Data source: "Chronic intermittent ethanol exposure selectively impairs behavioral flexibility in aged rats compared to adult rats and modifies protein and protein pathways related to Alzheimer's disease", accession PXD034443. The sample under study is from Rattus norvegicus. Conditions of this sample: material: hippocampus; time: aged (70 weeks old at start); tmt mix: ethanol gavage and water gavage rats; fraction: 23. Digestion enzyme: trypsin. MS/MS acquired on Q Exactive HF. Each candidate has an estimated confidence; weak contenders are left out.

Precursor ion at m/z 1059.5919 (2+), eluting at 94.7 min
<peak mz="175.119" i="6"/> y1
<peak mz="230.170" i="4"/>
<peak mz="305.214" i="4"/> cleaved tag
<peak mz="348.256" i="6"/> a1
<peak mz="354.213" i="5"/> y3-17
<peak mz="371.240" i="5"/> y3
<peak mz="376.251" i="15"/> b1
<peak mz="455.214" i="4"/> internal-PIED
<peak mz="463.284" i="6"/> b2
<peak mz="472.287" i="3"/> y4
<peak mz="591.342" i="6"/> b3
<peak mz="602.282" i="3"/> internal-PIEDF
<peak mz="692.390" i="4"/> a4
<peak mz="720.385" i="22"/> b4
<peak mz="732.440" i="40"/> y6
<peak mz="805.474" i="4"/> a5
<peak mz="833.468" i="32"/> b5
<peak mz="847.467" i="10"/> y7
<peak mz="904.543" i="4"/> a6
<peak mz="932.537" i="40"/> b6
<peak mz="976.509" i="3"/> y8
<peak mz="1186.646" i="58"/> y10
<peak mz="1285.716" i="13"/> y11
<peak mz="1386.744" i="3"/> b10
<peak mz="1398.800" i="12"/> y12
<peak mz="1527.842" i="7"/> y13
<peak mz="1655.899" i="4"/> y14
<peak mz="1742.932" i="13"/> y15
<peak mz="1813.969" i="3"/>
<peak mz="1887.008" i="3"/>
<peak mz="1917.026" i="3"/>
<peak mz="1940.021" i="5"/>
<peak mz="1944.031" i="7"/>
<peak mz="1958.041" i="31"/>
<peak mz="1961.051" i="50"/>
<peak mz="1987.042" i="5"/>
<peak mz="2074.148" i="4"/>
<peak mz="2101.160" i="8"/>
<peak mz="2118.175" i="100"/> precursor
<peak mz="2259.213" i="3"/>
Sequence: [TMTpro]-ASQELVPIEDFITPVR [99%]
PTMs: a TMTpro tag on the N-terminus
Chemical formula: C90[13C]7H157N21[15N]2O29
Precursor error: -0.0 ppm
Matched intensity: 77%
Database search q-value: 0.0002
From protein: Large ribosomal subunit protein mL40 (Mrpl40, P83565)
Protein's organism: Rattus norvegicus
Precursor neutral mass: 2117.169 Da
Order not fixed by the main ion series: P7-I8, F11-I12, P14-V15